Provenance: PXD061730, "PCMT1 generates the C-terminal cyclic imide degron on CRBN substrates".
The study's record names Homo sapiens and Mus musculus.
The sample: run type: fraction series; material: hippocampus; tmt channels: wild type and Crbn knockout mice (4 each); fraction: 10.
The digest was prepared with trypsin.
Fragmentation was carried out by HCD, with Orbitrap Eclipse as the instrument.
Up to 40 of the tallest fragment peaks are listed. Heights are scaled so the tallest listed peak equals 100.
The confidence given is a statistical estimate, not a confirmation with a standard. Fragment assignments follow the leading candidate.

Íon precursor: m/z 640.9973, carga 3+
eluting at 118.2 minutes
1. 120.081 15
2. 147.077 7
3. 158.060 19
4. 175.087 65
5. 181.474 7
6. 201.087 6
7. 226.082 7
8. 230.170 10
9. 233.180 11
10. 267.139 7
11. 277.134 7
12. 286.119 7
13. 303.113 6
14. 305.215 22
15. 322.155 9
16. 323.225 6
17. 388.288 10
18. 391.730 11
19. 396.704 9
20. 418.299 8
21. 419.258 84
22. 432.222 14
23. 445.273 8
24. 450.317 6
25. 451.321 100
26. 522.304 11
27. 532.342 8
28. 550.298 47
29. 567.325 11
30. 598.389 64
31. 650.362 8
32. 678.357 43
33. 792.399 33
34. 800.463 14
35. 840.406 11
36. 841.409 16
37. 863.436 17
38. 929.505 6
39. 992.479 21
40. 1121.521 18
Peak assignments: 451.321 = y_1+ | 598.389 = y_2+ | 800.463 = y_3+ | 929.505 = y_4+ | 419.258 = b_1+ | 550.298 = b_2+ | 678.357 = b_3+ | 792.399 = b_4+ | 863.436 = b_5+ | 992.479 = b_6+ | 1121.521 = b_7+ | 522.304 = a_2+ | 650.362 = a_3+ | 201.087 = int. AE | 120.081 = imm(F) | 305.215 = tag ion
Candidates, best first:
1. (tmtpro)-NMQNAEEW(ox)FK(tmtpro) 0.90
Modified residues: a TMTpro tag on the N-terminus, oxidation on W8 and a TMTpro tag on K10
Molecular formula: C73[13C]14H131N17[15N]4O25S
Calculated mass: 1919.9697 Da
Mass error: +0.2 ppm
Intensity explained: 65%
Bonds covered: 9 of 9
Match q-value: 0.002